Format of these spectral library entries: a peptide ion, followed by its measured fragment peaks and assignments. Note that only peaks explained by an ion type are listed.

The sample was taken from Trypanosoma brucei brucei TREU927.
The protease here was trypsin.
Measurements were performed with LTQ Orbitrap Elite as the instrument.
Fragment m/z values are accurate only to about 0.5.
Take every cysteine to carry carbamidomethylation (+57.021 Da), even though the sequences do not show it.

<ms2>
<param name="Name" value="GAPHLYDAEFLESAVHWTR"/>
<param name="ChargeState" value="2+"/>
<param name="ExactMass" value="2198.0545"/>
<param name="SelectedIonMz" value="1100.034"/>
<productMz>476.23 599.25 600.32 639.34 698.49 754.34 769.37 856.45 857.46 919.20 954.51 955.44 985.56 986.52 1036.26 1214.65 1215.63 1245.63 1246.64 1343.64 1357.63 1358.67 1374.73 1375.75 1445.74 1446.75 1560.77 1561.74 1600.70 1601.84 1723.97 1724.92</productMz>
<relInt>17 26 9 9 8 12 9 24 15 8 19 10 19 9 100 12 11 23 15 15 9 8 17 9 32 28 24 22 11 12 31 27</relInt>
<annotation>"b5" "y4" "y4 iso1" "b6" "y5" "b7" "y6" "y7" "y7 iso1" "y15++" "b9" "b9 iso1" "y8" "y8 iso1" "y17++" "b11" "b11 iso1" "y10" "y10 iso1" "b12" "y11-NH3" "y11-NH3 iso1" "y11" "y11 iso1" "y12" "y12 iso1" "y13" "y13 iso1" "b15" "b15 iso1" "y14" "y14 iso1"</annotation>
</ms2>
Estimated probability: 99%

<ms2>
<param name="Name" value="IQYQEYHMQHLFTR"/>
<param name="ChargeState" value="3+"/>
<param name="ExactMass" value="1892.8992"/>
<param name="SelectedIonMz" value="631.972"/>
<productMz>242.18 588.65 616.95 681.60 745.62 827.17 891.18</productMz>
<relInt>9 9 11 3 6 100 8</relInt>
<annotation>"b2" "y13-H2O+++ or y13-NH3+++" "y9++" "y10++" "y11++" "y12++" "y13++"</annotation>
</ms2>
Estimated probability: 99%

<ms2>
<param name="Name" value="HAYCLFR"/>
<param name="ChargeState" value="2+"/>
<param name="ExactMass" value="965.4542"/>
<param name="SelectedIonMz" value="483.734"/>
<productMz>175.17 181.02 209.06 322.28 354.16 372.26 474.81 532.31 595.33 596.33 645.42 758.43 759.38 792.43 793.54 829.41 830.52</productMz>
<relInt>6 24 75 5 15 6 92 3 26 9 4 100 39 11 3 64 22</relInt>
<annotation>"y1" "a2" "b2" "y2" "b3-H2O" "b3" "prec-H2O++" "b4" "y4" "y4 iso1" "b5" "y5" "y5 iso1" "b6" "b6 iso1" "y6" "y6 iso1"</annotation>
</ms2>
Estimated probability: 99%

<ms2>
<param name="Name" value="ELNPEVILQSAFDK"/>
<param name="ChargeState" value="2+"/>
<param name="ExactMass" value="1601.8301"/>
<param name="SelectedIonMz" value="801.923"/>
<productMz>262.14 339.17 409.29 480.28 565.30 567.27 623.91 664.37 665.49 681.09 682.34 695.40 808.50 809.55 921.59 922.64 1020.62 1021.74 1246.83 1247.74 1360.95 1361.90</productMz>
<relInt>9 24 21 12 26 54 44 29 13 47 15 38 46 15 100 50 24 13 91 35 19 13</relInt>
<annotation>"y2" "b3-H2O" "y3" "y4" "b5-H2O" "y5" "y11++" "b6-H2O" "b6-H2O iso1" "y12++" "b6" "y6" "y7" "y7 iso1" "y8" "y8 iso1" "y9" "y9 iso1" "y11" "y11 iso1" "y12" "y12 iso1"</annotation>
</ms2>
Estimated probability: 99%